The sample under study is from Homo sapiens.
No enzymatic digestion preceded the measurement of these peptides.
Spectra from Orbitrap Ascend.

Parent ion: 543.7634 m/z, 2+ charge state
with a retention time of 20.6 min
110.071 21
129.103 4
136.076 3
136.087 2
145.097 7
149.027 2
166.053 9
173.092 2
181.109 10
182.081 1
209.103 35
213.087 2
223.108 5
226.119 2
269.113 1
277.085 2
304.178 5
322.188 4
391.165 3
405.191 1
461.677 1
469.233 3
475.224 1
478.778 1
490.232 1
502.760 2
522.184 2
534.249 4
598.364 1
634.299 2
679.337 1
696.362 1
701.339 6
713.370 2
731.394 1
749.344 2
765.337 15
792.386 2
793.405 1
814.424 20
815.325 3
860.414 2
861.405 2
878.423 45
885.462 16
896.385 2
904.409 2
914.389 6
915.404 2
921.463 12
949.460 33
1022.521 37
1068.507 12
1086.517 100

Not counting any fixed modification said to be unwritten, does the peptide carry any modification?
Yes, the peptide carries oxidation on M9.

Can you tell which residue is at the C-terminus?
M = methionine.

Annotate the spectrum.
[(1086.517, "precursor"), (878.423, "y7"), (209.103, "b2"), (949.460, "y8"), (110.071, "imm(H)"), (814.424, "y7-CH4SO"), (885.462, "y8-CH4SO"), (765.337, "y6"), (181.109, "a2"), (166.053, "y1"), (701.339, "y6-CH4SO"), (304.178, "b3-H2O"), (322.188, "b3"), (391.165, "y3"), (277.085, "y2-NH3"), (860.414, "y7-H2O"), (226.119, "internal-PQ"), (634.299, "y5"), (696.362, "b6"), (679.337, "b6-NH3")]

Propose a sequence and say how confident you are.
HAIMRSPQM(+15.99) (prob. 0.99)

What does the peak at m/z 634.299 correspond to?
The m/z 634.299 peak is y5, meaning the last 5 residues (RSPQM), charge 1+.